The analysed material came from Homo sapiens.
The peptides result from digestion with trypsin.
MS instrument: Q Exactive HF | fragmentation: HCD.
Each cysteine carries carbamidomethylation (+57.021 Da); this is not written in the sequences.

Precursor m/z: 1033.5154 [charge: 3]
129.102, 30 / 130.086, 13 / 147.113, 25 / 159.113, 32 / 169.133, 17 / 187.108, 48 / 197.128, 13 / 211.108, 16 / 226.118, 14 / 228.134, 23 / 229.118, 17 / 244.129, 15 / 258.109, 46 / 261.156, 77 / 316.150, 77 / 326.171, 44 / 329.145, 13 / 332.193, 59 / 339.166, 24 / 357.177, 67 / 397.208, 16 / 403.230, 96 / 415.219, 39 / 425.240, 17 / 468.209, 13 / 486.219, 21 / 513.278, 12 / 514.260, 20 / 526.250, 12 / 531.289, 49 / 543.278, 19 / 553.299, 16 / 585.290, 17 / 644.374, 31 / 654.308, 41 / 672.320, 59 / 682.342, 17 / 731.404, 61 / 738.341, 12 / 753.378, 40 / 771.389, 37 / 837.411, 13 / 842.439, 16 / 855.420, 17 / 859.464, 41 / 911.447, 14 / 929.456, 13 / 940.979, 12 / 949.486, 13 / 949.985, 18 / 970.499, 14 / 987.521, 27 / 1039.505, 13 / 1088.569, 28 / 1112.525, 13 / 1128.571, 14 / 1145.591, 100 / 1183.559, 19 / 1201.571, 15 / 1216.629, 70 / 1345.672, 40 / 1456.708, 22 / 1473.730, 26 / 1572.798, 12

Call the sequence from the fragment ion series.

The precursor ion (m/z 1033.5154, charge 3+) has a neutral mass of 3097.524 Da.

The y ladder begins at 19.018 (water plus a proton) and is read from the C-terminus:
y1 147.113: +128.095 = K
y2 261.156: +114.043 = N
y3 332.193: +71.037 = A
y4 403.230: +71.037 = A
y5 531.289: +128.059 = Q
y6 644.374: +113.085 = L/I
y7 731.404: +87.030 = S
y8 859.464: +128.060 = Q
y9 987.521: +128.057 = Q
y10 1088.569: +101.048 = T
y11 1145.591: +57.022 = G
y12 1216.629: +71.038 = A
y13 1345.672: +129.043 = E
y14 1473.730: +128.058 = Q
y15 1572.798: +99.068 = V
From: last y ion; to: whole peptide (MH+); difference: 1525.73 = a stretch of undetermined residues

The b series goes from the N-terminus, and its starting value is a proton (1.007):
b2 187.108: +186.101 = a gap consistent with S + V
b3 316.150: +129.042 = E
b4 415.219: +99.069 = V
b5 543.278: +128.059 = Q
b6 672.320: +129.042 = E
b7 771.389: +99.069 = V
b9 929.456: +158.067 = a gap consistent with A + S, or G + T
b? 1201.571: +272.115 = a stretch of undetermined residues

Across the two ladders, b 1201.571 to the complement of y 1572.798: 325.17 = a stretch of undetermined residues

Putting the steps together: {186.101}EVQEV{158.067}{272.115}{325.17}VQEAGTQQSLQAANK. This is not a full sequence. Leu and Ile weigh the same, so both are written L.

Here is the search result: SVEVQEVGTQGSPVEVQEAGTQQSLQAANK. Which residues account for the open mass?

SV weighs 186.100, for the gap of 186.101.
GT weighs 158.069, for the gap of 158.067.
QGS weighs 272.112, for the gap of 272.115.
PVE weighs 325.164, for the gap of 325.17.
Calculated mass 3097.516 Da; observed 3097.524 Da.

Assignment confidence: very strong, 99%
Explained peaks:
- y1, 147.113
- y2, 261.156
- y3, 332.193
- y4, 403.230
- y5, 531.289
- y6, 644.374
- y7, 731.404
- y8, 859.464
- y9, 987.521
- y10, 1088.569
- y11, 1145.591
- y12, 1216.629
- y13, 1345.672
- y14, 1473.730
- y15, 1572.798
- y18(2+), 949.486
- y28(2+), 1456.708
- b2, 187.108
- b3, 316.150
- b4, 415.219
- b5, 543.278
- b6, 672.320
- b7, 771.389
- b9, 929.456
- b12, 1201.571
- y1-H2O, 129.102
- y1-NH3, 130.086
- y2-NH3, 244.129
- y5-NH3, 514.260
- y8-NH3, 842.439
- y9-NH3, 970.499
- y11-NH3, 1128.571
- y18-NH3(2+), 940.979
- b4-H2O, 397.208
- b5-NH3, 526.250
- b6-H2O, 654.308
- b7-H2O, 753.378
- b9-H2O, 911.447
- b10-H2O, 1039.505
- b12-H2O, 1183.559
- a2, 159.113
- PV-CO internal, 169.133
- PV internal, 197.128
- VE-H2O internal, 211.108
- VQ internal, 228.134
- VE internal, 229.118
- QE internal, 258.109
- PVE internal, 326.171
- QEA internal, 329.145
- EVQ-H2O internal, 339.166
- EVQ internal, 357.177
- PVEV internal, 425.240
- EVQE internal, 486.219
- PVEVQ internal, 553.299
- PVEVQE internal, 682.342
- y18(2+) 13C, 949.985